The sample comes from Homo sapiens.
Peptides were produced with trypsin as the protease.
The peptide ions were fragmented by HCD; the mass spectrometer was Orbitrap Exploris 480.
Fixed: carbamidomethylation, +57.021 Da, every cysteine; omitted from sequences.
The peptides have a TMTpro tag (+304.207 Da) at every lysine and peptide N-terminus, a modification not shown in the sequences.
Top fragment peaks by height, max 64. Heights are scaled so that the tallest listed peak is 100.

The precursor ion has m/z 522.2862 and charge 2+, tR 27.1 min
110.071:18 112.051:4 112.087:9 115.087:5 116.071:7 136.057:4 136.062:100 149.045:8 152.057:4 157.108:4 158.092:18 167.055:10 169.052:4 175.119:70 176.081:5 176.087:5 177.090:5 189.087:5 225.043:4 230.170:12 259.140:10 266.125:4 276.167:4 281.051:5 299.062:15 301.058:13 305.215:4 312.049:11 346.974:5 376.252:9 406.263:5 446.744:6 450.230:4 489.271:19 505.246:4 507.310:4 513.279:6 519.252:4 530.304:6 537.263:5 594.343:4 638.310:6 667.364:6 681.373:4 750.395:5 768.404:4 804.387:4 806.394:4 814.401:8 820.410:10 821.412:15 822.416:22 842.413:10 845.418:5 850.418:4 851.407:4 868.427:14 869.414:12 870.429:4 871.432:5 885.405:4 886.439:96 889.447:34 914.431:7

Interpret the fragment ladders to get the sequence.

Converting the precursor at m/z 522.2862 (2+) to neutral mass gives 1042.558 Da.

y ladder, starting at 19.018 for water plus a proton, read from the C-terminus:
y1 175.119: +156.101 = R
y2 276.167: +101.048 = T
y4 450.230: +174.063 = a gap consistent with S + S
y5 537.263: +87.033 = S
y6 638.310: +101.047 = T
Whole peptide (MH+) minus the last y ion: 405.26 = T with the terminal +304.21

Take a proton (1.007) as the start and read the b series from the N-terminus:
b1 406.263: +405.256 = T with the terminal +304.21
b2 507.310: +101.047 = T
b3 594.343: +87.033 = S
b4 681.373: +87.030 = S
b5 768.404: +87.031 = S
Last b ion to whole peptide (MH+, less water): 257.15 = a gap that could be R + T

The peptide comes out as TTSSSTR, calculated mass 1042.558 Da.

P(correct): 0.99
Interpreted peaks: 175.12 [y1+] | 158.09 [y1-NH3+] | 259.14 [y2-NH3+] | 112.09 [immonium R-NH3] | 638.31 [y6+] | 513.28 [parent-H2O++] | 537.26 [y5+] | 750.40 [b5-H2O+] | 406.26 [b1+] | 681.37 [b4+] | 450.23 [y4+] | 768.40 [b5+] | 157.11 [y1-H2O+] | 594.34 [b3+] | 305.22 [whole tag] | 507.31 [b2+] | 519.25 [y5-H2O+] | 276.17 [y2+]